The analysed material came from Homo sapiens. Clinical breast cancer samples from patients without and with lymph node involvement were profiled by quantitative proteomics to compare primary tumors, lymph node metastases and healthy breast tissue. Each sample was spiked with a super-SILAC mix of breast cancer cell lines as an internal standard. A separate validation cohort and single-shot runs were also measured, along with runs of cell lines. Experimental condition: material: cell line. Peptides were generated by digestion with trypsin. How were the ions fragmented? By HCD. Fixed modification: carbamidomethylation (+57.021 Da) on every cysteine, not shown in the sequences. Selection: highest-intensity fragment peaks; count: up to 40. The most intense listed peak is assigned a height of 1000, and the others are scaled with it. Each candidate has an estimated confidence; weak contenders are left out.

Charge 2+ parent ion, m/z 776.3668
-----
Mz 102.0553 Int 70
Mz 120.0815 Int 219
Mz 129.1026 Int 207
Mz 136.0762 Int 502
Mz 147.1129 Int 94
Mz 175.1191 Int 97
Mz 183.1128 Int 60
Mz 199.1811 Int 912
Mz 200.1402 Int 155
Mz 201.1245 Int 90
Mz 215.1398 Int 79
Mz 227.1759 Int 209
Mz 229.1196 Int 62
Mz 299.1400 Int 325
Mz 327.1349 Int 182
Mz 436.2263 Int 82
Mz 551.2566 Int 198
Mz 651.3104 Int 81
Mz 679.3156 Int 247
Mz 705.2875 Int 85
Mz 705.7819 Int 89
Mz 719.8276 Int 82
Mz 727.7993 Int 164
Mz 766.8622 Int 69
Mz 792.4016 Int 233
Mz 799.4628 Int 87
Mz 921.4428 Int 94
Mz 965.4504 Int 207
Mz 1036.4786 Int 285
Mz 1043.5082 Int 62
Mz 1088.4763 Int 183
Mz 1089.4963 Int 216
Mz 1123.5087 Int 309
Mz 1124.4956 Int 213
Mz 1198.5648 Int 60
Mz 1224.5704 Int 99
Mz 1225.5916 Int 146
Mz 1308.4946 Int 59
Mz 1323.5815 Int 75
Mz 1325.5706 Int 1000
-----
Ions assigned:
175.1191	y1
436.2263	y3
551.2566	y4
679.3156	y5
792.4016	y6
921.4428	y7
1036.4786	y8
1123.5087	y9
1325.5706	y11
719.8276	y12++
227.1759	b2
199.1811	a2
201.1245	internal-IN(deam)-CO
229.1196	internal-IN(deam)
102.0553	Imm-E
120.0815	Imm-F
Top candidate: LIN(deam)SSDELQDNFR, 0.99
Modified residues: deamidation on N3 | Chemical formula: C65H102N18O26 | Calculated mass: 1550.7213 Da | Bonds covered: 10 of 12